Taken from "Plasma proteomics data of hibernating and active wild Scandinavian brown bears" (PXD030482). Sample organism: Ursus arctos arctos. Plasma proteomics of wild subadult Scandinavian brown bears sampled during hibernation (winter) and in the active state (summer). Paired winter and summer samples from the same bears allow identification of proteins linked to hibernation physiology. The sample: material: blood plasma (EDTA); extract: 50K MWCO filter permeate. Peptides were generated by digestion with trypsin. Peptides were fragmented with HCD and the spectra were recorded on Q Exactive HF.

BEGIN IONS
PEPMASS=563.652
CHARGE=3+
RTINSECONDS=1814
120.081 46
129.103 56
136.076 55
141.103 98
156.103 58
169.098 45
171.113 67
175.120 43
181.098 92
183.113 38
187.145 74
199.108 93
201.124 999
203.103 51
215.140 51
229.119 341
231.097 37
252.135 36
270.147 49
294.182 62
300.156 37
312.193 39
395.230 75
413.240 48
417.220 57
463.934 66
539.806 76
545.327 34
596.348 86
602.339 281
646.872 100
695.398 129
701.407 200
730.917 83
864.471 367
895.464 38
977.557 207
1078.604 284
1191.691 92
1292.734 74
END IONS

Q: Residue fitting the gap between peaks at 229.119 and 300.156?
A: Gap of 71.037 observed, consistent with residue mass 71.037 for alanine (A).

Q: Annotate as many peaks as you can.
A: 175.120 -> y1 | 417.220 -> y3 | 602.339 -> y5 | 701.407 -> y6 | 864.471 -> y7 | 977.557 -> y8 | 1078.604 -> y9 | 539.806 -> y9^2+ | 1191.691 -> y10 | 596.348 -> y10^2+ | 1292.734 -> y11 | 646.872 -> y11^2+ | 695.398 -> y12^2+ | 463.934 -> y12^3+ | 730.917 -> y13^2+ | 229.119 -> b2 | 300.156 -> b3 | 201.124 -> a2 | 141.103 -> int AP-CO | 169.098 -> int AP | 171.113 -> int PT-CO | 181.098 -> int PT-H2O | 187.145 -> int TL-CO | 199.108 -> int PT | 215.140 -> int TL | 252.135 -> int APT-H2O | 270.147 -> int APT | 294.182 -> int PTL-H2O | 312.193 -> int PTL | 413.240 -> int PTLT | 136.076 -> immonium Y

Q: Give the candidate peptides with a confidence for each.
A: DIAPTLTLYVGKNQR
Estimated probability: 99%